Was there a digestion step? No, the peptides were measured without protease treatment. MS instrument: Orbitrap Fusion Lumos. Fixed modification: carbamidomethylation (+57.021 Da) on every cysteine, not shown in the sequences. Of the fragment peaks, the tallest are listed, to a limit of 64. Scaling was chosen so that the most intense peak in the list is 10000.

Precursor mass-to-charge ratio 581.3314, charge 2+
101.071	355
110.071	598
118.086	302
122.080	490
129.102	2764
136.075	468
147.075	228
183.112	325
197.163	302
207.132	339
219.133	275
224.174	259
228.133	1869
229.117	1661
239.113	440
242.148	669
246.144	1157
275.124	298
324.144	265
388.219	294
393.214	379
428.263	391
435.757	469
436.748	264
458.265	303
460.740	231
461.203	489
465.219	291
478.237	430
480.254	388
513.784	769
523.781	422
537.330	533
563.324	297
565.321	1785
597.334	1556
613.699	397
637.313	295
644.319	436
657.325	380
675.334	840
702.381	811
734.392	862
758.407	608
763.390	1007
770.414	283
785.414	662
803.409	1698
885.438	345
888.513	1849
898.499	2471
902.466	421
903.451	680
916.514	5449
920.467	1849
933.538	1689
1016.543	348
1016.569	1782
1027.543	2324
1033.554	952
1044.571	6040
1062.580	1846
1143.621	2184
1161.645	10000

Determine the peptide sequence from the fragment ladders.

The neutral mass of the precursor (m/z 581.3314, 2+) is 1160.648 Da.

Take water plus a proton (19.018) as the start and read the y series from the C-terminus:
y1 118.086: +99.068 = V
y2 246.144: +128.058 = Q
y(n) 597.334: +351.190 = a gap (residues unknown)
y(n) 734.392: +137.058 = H
y(n) 920.467: +186.075 = W
y(n) 1033.554: +113.087 = L/I
MH+ exceeds the last y ion by 128.10, corresponding to K

We read the b series from the N-terminus, starting from a proton (1.007):
b(n) 428.263: +427.256 = a gap (residues unknown)
b(n) 565.321: +137.058 = H
b(n) 702.381: +137.060 = H
b(n) 916.514: +214.133 = tentatively L/I + T, order unknown
b(n) 1044.571: +128.057 = Q
Taking water and the last b ion from MH+ leaves 99.07 = V

Putting the steps together: KLWHH{214.133}QV. This is not a full sequence. Read L as L or I.

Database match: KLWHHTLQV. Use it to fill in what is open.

214.133 Da is TL, whose residues add up to 214.132.
Whole peptide: calculated 1160.645 Da, measured 1160.648.

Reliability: 0.99
Labelled peaks: 101.071 -> imm Q, 110.071 -> imm H, 118.086 -> y1, 224.174 -> b2-H2O, 228.133 -> y2-H2O, 229.117 -> y2-NH3, 239.113 -> internal-HT, 242.148 -> internal-LQ, 246.144 -> y2, 275.124 -> internal-HH, 324.144 -> internal-WH, 393.214 -> b6-H2O(2+), 428.263 -> b3, 460.740 -> y7(2+), 461.203 -> internal-WHH, 480.254 -> internal-HTLQ, 513.784 -> b8-H2O(2+), 537.330 -> a4, 565.321 -> b4, 597.334 -> y5, 702.381 -> b5, 734.392 -> y6, 785.414 -> b6-H2O, 888.513 -> a7, 898.499 -> b7-H2O, 902.466 -> y7-H2O, 903.451 -> y7-NH3, 916.514 -> b7, 920.467 -> y7, 1016.569 -> a8, 1027.543 -> b8-NH3, 1033.554 -> y8, 1044.571 -> b8, 1161.645 -> prec